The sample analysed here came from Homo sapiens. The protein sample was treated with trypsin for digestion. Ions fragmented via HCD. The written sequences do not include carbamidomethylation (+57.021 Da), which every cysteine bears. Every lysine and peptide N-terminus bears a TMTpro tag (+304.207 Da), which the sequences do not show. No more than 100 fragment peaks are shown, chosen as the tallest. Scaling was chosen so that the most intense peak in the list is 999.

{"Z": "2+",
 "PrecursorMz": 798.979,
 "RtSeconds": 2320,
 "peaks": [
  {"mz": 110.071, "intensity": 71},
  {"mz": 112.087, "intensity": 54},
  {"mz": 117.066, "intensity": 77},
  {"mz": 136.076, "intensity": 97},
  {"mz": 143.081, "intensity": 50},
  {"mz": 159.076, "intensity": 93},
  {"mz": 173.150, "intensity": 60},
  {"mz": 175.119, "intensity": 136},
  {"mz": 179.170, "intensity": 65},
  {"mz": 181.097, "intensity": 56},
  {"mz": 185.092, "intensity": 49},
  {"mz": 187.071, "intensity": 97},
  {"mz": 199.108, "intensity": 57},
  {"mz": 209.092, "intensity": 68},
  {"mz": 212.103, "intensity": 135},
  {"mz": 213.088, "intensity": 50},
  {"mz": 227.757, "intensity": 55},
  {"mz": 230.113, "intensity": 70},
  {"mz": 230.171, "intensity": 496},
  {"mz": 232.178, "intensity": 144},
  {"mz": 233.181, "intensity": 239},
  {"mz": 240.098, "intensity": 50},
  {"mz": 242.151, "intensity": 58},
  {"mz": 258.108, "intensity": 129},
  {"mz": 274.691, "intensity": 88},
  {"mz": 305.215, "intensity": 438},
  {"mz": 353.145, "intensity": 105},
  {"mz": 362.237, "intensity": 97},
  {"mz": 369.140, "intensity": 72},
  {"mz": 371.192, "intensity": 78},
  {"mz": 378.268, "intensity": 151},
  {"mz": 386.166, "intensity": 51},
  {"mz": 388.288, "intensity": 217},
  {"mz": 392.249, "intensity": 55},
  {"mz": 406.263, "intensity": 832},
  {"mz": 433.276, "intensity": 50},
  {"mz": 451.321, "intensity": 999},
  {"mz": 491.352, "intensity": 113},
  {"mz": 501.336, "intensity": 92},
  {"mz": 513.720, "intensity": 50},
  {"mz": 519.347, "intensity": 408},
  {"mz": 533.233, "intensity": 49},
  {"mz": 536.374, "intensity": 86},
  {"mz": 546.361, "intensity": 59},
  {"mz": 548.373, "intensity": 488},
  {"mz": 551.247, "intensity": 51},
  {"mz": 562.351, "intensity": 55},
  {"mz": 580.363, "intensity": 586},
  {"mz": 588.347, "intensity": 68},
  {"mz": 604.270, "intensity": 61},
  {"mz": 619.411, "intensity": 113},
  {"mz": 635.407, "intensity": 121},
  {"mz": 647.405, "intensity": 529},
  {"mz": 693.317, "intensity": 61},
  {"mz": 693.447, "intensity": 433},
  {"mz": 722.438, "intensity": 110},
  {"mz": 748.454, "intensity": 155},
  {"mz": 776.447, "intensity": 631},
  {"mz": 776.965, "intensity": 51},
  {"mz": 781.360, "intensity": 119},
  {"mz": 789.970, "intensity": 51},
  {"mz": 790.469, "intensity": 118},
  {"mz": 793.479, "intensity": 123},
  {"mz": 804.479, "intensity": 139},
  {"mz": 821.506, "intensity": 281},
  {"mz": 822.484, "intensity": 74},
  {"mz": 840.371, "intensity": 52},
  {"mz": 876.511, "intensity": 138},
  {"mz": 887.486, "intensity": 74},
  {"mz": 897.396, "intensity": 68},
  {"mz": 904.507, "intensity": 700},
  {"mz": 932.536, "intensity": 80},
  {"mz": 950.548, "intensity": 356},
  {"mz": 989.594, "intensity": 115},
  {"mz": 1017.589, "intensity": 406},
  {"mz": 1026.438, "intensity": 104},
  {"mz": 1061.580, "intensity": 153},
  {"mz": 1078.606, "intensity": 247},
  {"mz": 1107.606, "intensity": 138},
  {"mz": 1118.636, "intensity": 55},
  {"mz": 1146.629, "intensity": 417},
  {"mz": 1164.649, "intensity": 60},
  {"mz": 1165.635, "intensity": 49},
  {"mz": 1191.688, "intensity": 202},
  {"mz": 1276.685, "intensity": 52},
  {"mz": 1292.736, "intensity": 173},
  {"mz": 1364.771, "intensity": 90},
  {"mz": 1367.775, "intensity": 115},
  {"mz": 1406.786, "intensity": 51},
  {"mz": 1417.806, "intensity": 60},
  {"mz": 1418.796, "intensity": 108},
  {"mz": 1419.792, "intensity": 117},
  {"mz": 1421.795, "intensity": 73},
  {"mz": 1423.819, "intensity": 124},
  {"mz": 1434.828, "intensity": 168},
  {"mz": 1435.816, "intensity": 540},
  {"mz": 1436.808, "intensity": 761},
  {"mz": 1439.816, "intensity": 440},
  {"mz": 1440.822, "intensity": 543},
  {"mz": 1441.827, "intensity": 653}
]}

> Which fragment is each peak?
y1 +K (451.321); y2 +E (580.363); y3 +L (693.447); y4 +Q (821.506); y5 +E (950.548); y6 +Q (1078.606); y7 +L (1191.688); b1 +T (406.263); b2 +L (519.347); b3 +Q (647.405); b4 +E (776.447); b5 +Q (904.507); b6 +L (1017.589); b7 +E (1146.629); y2-H2O (562.351); y4-NH3 (804.479); y5-H2O (932.536); y6-NH3 (1061.580); b2-H2O (501.336); b5-NH3 (887.486); a1 (378.268); a2 (491.352); a3 (619.411); a4 (748.454); a5 (876.511); a6 (989.594); a7 (1118.636); p-H2O^2 (789.970); p-NH3^2 (790.469); QE-CO internal (230.113); QE-H2O internal (240.098); LQ internal (242.151); QE internal (258.108); LQE internal (371.192); QEQ internal (386.166); cleaved tag (305.215)

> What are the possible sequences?
TLQEQLEK [0.99]

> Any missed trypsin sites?
None.

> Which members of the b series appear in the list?
b1, b2, b3, b4, b5, b6 and b7.

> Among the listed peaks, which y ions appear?
y1, y2, y3, y4, y5, y6 and y7.